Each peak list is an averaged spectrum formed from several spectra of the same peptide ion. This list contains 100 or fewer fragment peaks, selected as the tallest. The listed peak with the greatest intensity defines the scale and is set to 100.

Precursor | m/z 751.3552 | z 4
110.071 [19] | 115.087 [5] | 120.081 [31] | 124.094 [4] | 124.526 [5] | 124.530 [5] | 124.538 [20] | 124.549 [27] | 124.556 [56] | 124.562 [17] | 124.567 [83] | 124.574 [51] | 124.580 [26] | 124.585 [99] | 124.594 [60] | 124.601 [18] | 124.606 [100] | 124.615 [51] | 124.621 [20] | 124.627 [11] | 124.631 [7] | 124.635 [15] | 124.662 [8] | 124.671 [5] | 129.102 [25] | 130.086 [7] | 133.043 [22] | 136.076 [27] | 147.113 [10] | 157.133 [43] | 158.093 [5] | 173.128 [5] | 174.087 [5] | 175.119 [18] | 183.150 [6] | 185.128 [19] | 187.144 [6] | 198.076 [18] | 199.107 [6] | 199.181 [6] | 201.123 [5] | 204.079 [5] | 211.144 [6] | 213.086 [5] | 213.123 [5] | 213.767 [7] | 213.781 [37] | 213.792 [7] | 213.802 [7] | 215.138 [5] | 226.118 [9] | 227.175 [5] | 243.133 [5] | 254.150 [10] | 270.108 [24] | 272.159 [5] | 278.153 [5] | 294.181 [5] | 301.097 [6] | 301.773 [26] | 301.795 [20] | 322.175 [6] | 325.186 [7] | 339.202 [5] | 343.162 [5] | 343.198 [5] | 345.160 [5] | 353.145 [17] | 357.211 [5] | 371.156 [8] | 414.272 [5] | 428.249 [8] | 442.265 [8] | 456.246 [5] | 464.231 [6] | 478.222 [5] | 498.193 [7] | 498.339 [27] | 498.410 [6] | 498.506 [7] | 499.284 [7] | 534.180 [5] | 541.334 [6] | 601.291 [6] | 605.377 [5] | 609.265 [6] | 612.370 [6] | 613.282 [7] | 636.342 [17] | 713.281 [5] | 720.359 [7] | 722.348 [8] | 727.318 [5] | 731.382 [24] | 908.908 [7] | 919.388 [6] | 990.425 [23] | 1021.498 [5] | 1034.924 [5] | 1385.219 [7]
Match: ALSAVVAAC[Carbamidomethyl]C[Carbamidomethyl]ALPGDTLENVASAC[Carbamidomethyl]HWMK
Match confidence: 90%
Other possibilities: n/a
PTMs: carbamidomethylation on C9, carbamidomethylation on C10 and carbamidomethylation on C24
Theoretical neutral mass: 3001.3918 Da
Bonds covered: 12 of 27
From protein: Hydroxyethylthiazole kinase (thiM, P76423)
Residues: 202-229
Protein's organism: Escherichia coli
Peak identities: 110.071 is imm(H); 129.102 is y1-H2O; 130.086 is y1-NH3; 133.043 is imm(C(cam)); 147.113 is y1; 157.133 is a2; 185.128 is b2; 254.150 is b3-H2O; 272.159 is b3; 278.153 is y2; 325.186 is b4-H2O; 343.198 is b4; 414.272 is a5; 442.265 is b5; 464.231 is y3; 541.334 is b6; 601.291 is y4; 612.370 is b7; 919.388 is y7; 990.425 is y8

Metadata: The origin of the sample is Escherichia coli. Fragmented using HCD.